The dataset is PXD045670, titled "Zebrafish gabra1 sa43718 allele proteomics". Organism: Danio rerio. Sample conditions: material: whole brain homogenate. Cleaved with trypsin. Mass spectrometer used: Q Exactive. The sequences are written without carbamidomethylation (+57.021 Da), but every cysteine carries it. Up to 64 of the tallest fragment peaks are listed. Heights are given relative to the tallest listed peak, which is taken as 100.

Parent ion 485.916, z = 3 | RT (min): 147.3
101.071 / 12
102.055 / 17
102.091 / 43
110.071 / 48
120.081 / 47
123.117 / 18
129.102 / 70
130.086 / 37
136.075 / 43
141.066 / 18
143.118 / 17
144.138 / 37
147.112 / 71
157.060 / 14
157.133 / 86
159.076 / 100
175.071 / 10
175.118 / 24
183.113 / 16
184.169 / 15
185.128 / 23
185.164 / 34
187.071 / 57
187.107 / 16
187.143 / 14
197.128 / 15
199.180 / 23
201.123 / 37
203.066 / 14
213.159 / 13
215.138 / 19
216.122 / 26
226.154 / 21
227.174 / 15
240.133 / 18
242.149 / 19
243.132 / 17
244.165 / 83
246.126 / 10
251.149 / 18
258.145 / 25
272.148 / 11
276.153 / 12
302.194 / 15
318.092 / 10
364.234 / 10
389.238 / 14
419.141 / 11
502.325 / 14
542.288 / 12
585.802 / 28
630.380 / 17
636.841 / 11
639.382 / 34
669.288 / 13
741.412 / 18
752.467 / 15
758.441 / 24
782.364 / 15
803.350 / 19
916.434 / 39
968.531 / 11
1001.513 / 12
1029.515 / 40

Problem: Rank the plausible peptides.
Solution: DAVSDDTIHLIEK (very high)

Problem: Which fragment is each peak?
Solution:
ion	m/z
y1	147.112
y2	276.153
y3	389.238
y4	502.325
y5	639.382
y6	752.467
y8	968.531
y9^2	542.288
y10^2	585.802
b2	187.071
y1-18	129.102
y1-17	130.086
a2	159.076
a3	258.145
int. SDD	318.092
int. IHL	364.234
int. SDDT	419.141
imm. E	102.055
imm. H	110.071

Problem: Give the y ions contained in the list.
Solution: y1, y2, y3, y4, y5, y6, y8, y9 and y10.

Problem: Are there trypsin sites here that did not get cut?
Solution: No, none.

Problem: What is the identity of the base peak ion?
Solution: The ion a2 accounts for m/z 159.076: the first 2 residues (DA), charge 1+, minus CO.